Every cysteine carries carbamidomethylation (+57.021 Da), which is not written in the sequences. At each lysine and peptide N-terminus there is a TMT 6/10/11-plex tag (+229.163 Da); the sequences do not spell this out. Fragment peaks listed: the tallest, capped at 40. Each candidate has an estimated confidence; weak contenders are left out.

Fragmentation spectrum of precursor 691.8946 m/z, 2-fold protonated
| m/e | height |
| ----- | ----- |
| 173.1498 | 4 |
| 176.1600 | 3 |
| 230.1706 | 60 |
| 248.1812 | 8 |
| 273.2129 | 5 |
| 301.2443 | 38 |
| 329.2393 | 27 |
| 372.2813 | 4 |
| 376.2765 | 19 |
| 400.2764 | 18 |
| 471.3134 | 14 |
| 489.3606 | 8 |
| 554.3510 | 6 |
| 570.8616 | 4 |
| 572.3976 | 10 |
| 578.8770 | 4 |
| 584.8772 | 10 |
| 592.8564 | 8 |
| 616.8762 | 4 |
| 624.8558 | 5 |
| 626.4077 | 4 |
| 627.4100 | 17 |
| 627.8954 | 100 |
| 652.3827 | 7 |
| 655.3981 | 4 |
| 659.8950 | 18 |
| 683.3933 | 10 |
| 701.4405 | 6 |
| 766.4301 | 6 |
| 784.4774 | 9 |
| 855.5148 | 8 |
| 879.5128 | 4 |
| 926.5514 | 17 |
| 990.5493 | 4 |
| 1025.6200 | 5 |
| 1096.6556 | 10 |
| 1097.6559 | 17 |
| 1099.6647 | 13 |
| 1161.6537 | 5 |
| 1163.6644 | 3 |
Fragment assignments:
- 376.2765: y1 +K
- 489.3606: y2 +L
- 329.2393: b1 +V
- 400.2764: b2 +A
- 471.3134: b3 +A
- 572.3976: y3-64
- 701.4405: y4-64
- 990.5493: y7-64
- 554.3510: b4-64
- 683.3933: b5-64
- 301.2443: a1
- 372.2813: a2
- 659.8950: precursor-64^2
- 230.1706: intact tag
Sequence: VAAM(+15.99)EM(+15.99)LK (very high)
Explained intensity: 46% | Bonds covered: 5 of 7 | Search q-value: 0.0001 | From protein: Unconventional myosin-Id (Myo1d, Q5SYD0) | Protein's organism: Mus musculus

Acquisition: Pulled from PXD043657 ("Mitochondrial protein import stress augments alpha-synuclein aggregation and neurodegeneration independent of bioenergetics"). The biological material was derived from Mus musculus. Recorded for this sample: material: spinal cord, Triton X-100 insoluble fraction; extract: 0.5% Triton X-100 insoluble fraction. Proteins were digested with trypsin. Mass spectrometer: Orbitrap Fusion Lumos.